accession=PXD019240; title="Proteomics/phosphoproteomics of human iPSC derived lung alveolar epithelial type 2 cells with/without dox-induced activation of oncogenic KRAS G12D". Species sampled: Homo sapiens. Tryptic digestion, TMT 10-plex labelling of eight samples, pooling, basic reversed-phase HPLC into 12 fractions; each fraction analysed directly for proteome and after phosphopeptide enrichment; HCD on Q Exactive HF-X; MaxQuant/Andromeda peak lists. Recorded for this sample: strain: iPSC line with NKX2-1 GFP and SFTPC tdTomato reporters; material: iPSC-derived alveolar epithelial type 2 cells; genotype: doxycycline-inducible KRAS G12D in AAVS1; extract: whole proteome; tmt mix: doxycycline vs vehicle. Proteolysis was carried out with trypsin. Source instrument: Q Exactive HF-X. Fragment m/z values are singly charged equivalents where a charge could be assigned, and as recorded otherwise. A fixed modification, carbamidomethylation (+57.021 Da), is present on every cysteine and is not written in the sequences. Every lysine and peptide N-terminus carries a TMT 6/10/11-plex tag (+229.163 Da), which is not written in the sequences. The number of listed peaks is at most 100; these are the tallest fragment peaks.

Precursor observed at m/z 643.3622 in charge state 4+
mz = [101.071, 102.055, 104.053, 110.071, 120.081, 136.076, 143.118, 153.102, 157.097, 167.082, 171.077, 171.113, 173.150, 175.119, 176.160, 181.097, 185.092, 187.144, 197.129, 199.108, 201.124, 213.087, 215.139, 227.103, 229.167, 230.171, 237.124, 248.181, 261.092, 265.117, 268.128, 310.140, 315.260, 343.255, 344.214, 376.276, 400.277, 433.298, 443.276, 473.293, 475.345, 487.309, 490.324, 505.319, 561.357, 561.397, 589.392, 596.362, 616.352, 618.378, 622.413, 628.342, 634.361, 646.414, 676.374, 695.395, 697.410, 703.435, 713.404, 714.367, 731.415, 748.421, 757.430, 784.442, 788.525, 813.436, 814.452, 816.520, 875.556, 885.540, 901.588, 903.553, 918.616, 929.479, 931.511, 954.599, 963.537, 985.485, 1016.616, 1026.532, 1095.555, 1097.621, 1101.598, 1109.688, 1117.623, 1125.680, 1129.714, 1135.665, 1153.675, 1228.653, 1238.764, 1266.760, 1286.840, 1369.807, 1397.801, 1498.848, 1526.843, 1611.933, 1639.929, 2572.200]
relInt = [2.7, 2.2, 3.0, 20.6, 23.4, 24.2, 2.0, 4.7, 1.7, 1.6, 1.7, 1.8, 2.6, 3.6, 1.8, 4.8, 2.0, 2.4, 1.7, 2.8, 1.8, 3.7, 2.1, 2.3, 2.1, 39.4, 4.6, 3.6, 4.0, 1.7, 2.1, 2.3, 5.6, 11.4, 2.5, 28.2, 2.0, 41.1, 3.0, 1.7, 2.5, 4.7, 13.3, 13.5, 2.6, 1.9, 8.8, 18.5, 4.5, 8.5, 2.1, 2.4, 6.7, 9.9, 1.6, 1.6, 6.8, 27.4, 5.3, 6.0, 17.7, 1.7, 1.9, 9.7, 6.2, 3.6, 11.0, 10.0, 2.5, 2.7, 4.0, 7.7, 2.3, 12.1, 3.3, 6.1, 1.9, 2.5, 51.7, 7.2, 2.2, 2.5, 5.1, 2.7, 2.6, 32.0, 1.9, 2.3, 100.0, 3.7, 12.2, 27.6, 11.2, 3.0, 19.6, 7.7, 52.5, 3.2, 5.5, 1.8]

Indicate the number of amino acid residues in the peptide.
16 residues long.

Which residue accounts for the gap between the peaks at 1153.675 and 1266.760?
The spacing comes out at 113.085. That corresponds to leucine or isoleucine (L/I), residue mass 113.084.

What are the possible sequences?
1. NVTKDHIMEIFSTYGK: 99%

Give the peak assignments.
102.055 is imm(E) | 104.053 is imm(M) | 110.071 is imm(H) | 120.081 is imm(F) | 136.076 is imm(Y) | 201.124 is VT internal | 230.171 is tag ion | 237.124 is TY-CO internal | 261.092 is ME internal | 265.117 is TY internal | 344.214 is b1 | 376.276 is y1 | 433.298 is y2 | 473.293 is KD internal | 596.362 is y3 | 676.374 is y13^3 | 697.410 is y4 | 784.442 is y5 | 901.588 is b4 | 931.511 is y6 | 1016.616 is b5 | 1125.680 is a6 | 1135.665 is b6-H2O | 1153.675 is b6 | 1238.764 is a7 | 1266.760 is b7 | 1369.807 is a8 | 1397.801 is b8 | 1498.848 is a9 | 1526.843 is b9 | 1611.933 is a10 | 1639.929 is b10

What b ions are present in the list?
b1, b4, b5, b6, b7, b8, b9 and b10.

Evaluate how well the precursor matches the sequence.
The expected m/z is 643.3618, making the error +0.5 ppm.